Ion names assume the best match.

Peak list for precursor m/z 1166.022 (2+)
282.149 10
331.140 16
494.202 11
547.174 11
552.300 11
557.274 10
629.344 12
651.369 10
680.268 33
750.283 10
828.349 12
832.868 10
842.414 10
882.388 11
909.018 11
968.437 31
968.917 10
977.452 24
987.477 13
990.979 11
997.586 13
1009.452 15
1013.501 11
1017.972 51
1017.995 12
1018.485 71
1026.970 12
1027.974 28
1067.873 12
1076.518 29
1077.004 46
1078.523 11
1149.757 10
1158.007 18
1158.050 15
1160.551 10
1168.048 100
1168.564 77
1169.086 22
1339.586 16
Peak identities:
331.140  b2
494.202  b3
680.268  b5
1160.551  y10
Possible peptides:
1. [+57.0215]-LC[+57.0215]YDAFTENMAGENQLLER (long shot)
Measured neutral mass: 2330.029 Da

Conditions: Source organism: Homo sapiens. The digestion used trypsin.